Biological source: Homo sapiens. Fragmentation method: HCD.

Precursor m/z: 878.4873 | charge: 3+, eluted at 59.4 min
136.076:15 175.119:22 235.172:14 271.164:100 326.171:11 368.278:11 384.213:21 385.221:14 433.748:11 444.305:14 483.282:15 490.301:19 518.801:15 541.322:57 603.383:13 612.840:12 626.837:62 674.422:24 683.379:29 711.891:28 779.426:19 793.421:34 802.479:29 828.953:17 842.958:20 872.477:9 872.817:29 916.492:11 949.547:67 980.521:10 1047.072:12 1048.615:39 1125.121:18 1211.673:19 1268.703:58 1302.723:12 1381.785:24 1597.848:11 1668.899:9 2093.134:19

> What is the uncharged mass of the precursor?
The expression (m/z − 1.00728) × 3 evaluates to 2632.440 Da.

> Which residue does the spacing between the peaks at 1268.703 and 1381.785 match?
The match is leucine or isoleucine (L/I): gap 113.082, residue mass 113.084.

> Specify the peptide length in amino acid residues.
The peptide is 23 residues long.

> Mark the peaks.
b4^2 (271.164), y8 (949.547), b11^2 (626.837), y11 (1268.703), b4 (541.322), y9 (1048.615), b14^2 (793.421), b12^2 (683.379), parent-NH3^3 (872.817), y7 (802.479), b13^2 (711.891), y6 (674.422), y12 (1381.785), y1 (175.119), b6^2 (384.213), b15^2 (842.958), y4 (490.301), y10 (1211.673), y19 (2093.134), imm. Y (136.076), b9^2 (518.801), b8^2 (483.282), int(LRD) (385.221), y5 (603.383), y19^2 (1047.072), int(PEV) (326.171), b7^2 (433.748), b16^2 (916.492), b17^2 (980.521), parent-H2O^3 (872.477), y15 (1668.899)

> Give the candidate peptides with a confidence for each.
RLRDPEVVASELGYVFQAITLTR
Confidence: very strong

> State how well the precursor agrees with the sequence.
That is an error of +2.4 ppm, since the calculated m/z is 878.4852.